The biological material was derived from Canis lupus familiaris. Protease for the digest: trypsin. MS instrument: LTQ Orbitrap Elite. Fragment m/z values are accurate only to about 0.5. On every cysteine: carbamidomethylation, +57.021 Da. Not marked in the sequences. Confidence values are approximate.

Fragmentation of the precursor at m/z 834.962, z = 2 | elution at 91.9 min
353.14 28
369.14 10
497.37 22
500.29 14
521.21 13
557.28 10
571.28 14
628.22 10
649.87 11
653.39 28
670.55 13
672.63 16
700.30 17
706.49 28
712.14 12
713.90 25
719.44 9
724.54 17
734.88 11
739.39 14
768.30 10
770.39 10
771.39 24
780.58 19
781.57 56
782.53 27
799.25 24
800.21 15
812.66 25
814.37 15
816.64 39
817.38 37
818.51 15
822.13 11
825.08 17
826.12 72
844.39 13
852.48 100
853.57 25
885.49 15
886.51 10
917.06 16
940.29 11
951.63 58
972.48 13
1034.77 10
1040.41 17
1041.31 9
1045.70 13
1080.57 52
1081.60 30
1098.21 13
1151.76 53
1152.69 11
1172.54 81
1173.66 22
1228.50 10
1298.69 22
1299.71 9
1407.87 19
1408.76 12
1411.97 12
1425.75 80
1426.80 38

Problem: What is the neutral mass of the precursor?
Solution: 1667.909 Da, the result of (m/z minus 1.00728) times 2.

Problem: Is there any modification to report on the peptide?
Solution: None.

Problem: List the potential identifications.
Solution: EQLFAEVAGARPGVPK
ID confidence: 0.99
Other contenders: none

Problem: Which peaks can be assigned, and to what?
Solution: 852.48 (y9), 1172.54 (b11), 1425.75 (b14), 826.12 (parent-H2O^2+), 951.63 (y10), 781.57 (y8), 1151.76 (y12), 1080.57 (y11), 1426.80 (b14 iso1), 817.38 (b7), 1081.60 (y11 iso1), 706.49 (y14^2+ or y7-H2O), 653.39 (y6), 353.14 (b3-H2O), 782.53 (y8 iso1), 853.57 (y9 iso1), 497.37 (y5), 1173.66 (b11 iso1), 1298.69 (y13), 724.54 (y7), 700.30 (b6-H2O), 818.51 (b7 iso1), 571.28 (b5-H2O), 500.29 (b4-H2O), 649.87 (y13^2+), 1152.69 (y12 iso1), 770.39 (y15^2+), 1299.71 (y13 iso1)

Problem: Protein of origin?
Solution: von Willebrand factor A domain-containing protein 1 (VWA1, A0A8C0Q2Y6), residues 122 to 137.